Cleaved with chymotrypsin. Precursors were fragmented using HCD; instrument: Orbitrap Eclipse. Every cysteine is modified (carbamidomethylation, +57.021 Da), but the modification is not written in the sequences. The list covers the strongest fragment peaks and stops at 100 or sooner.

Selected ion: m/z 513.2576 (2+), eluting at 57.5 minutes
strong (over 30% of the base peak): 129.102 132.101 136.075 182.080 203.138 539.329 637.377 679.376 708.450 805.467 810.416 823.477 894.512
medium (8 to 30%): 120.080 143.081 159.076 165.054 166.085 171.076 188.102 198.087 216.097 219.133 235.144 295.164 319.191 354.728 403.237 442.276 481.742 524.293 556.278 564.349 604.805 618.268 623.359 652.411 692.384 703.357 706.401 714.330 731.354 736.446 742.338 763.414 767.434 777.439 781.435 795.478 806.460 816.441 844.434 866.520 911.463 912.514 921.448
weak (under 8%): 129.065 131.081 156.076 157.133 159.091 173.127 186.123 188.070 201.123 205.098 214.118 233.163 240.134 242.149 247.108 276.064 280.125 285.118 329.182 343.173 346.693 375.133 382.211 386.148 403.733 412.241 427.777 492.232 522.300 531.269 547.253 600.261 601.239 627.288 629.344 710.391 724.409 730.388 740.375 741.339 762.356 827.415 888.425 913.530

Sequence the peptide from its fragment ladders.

The 2+ precursor at m/z 513.2576 corresponds to a neutral mass of 1024.501 Da.

The y ions, taken from the C-terminus, build up from water plus a proton (19.018):
y1 182.080: +163.062 = Y
y2 295.164: +113.084 = L/I
y4 564.349: +269.185 = possibly L/I + R
y5 679.376: +115.027 = D
y6 810.416: +131.040 = M
y7 911.463: +101.047 = T
From the last y ion up to MH+: 114.04 = N

b ladder from the N-terminus, baseline proton = 1.007:
b2 216.097: +215.090 = possibly N + T, or Q + S
b 618.268: +402.171 = an unread stretch
b 731.354: +113.086 = L/I
b 844.434: +113.080 = L/I
Step from the last b ion to MH+ less water: 163.06 = Y

Across the two ladders, b 618.268 to the complement of y 564.349: 156.10 = R

Record: peptide NTMDRILY, matched; mass 1024.501 Da, calculated. The masses do not tell L from I, so that choice is not read from the ladders.

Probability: 99%
Ion assignments:
m/z 810.416: y(6)
m/z 679.376: y(5)
m/z 182.080: y(1)
m/z 136.075: Imm-Y
m/z 188.102: a(2)
m/z 216.097: b(2)
m/z 731.354: b(6)
m/z 618.268: b(5)
m/z 564.349: y(4)
m/z 844.434: b(7)
m/z 703.357: a(6)
m/z 911.463: y(7)
m/z 816.441: a(7)
m/z 295.164: y(2)
m/z 198.087: b(2)-H2O
m/z 601.239: b(5)-NH3